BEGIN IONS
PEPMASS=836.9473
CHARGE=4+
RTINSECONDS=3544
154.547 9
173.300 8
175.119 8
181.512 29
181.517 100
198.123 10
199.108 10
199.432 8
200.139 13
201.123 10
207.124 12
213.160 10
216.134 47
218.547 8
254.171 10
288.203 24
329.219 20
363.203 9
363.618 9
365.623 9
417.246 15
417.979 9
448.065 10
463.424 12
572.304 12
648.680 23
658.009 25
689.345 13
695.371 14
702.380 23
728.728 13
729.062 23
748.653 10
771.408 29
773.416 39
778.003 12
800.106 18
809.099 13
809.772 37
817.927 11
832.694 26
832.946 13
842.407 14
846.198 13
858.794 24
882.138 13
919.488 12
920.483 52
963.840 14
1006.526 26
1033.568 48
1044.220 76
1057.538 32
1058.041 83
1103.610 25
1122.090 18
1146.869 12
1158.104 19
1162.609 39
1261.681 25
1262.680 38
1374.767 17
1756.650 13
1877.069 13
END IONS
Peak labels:
175.119 y1 +R
288.203 y2 +I
417.246 y3 +E
702.380 y6 +AVD
773.416 y7 +A
920.483 y8 +F
1033.568 y9 +I
1162.609 y10 +E
1261.681 y11 +V
1374.767 y12 +L
1057.538 y18++
216.134 b2 +SK
329.219 b3 +I
572.304 b5 +QD
919.488 b8 +SLF
1103.610 b10 +LA
695.371 b18+++
771.408 b20+++ +VE
809.099 b21+++ +I
198.123 b2-H2O
199.108 b2-NH3
832.694 prec-NH3++++
832.946 prec-NH3++++ isotope
1262.680 y11 isotope
Call: SKIQDSLFLAKPTFC(+57.02)PHLVEIFAAVDEIR
Assignment confidence: 99%
Lower-ranked matches: none
Theoretical neutral mass: 3343.7639 Da | Bond coverage: 16 of 28 | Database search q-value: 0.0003 | Species: Chlamydomonas reinhardtii | Observed mass: 3343.760 Da

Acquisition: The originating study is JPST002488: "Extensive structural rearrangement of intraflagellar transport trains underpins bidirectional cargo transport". Organism of origin: Chlamydomonas reinhardtii. Sample conditions: strain: CC-4422 (dhc1b-3, mt+); genotype: dhc1b-3 temperature-sensitive dynein-2 heavy chain mutant; material: cilia; treatment: 34 °C for 10 hours, in situ DSSO cross-linking; medium: Tris-acetate-phosphate (TAP); extract: DSSO cross-linked peptides, size exclusion chromatography fraction; fraction: SEC B2. Protein cleavage by trypsin. The instrument was Orbitrap Eclipse.